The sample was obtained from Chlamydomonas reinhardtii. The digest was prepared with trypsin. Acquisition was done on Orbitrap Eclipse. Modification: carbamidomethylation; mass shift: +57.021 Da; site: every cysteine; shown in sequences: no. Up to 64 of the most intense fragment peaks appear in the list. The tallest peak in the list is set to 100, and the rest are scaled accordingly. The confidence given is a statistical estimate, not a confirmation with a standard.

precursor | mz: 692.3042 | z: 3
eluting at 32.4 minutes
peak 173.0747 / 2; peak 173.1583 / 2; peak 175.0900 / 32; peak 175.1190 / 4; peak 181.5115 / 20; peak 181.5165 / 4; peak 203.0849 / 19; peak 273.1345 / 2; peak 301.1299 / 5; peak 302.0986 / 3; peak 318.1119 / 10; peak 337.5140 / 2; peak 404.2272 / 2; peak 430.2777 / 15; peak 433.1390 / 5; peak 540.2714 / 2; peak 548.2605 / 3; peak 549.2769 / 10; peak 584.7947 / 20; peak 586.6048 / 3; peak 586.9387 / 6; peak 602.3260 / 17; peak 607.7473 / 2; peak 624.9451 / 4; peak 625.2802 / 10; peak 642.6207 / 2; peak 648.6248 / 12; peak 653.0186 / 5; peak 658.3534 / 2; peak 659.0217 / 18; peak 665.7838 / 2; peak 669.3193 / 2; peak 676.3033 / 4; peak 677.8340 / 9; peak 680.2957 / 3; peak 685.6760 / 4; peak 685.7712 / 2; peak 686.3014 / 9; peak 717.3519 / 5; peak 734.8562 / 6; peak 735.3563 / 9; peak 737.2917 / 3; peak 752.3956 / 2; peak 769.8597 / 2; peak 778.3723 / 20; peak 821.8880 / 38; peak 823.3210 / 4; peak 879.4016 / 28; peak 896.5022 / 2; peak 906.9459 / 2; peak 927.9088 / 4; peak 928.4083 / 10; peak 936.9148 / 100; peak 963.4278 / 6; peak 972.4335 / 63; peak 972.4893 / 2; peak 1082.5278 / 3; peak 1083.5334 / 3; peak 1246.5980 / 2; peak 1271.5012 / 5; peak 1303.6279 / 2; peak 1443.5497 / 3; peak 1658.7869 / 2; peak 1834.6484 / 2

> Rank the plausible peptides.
{"MADDSSNWASRHDGDLAAR": 0.99}

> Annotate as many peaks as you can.
175.0900 a2 | 175.1190 y1 | 203.0849 b2 | 273.1345 internal NW-CO | 301.1299 internal NW | 302.0986 internal ADD | 318.1119 b3 | 430.2777 y4 | 433.1390 b4 | 540.2714 y10-H2O++ | 549.2769 y10++ | 584.7947 y11++ | 586.6048 y16+++ | 586.9387 y16+++ isotope | 602.3260 y6 | 624.9451 y17+++ | 625.2802 y17+++ isotope | 648.6248 y18+++ | 669.3193 y12-NH3++ | 677.8340 y12++ | 686.3014 precursor-H2O+++ | 717.3519 y7 | 734.8562 y13++ | 735.3563 y13++ isotope | 737.2917 b13++ | 769.8597 y14-NH3++ | 778.3723 y14++ | 821.8880 y15++ | 823.3210 b15++ | 879.4016 y16++ | 927.9088 y17-H2O++ | 928.4083 y17-NH3++ | 936.9148 y17++ | 963.4278 y18-H2O++ | 972.4335 y18++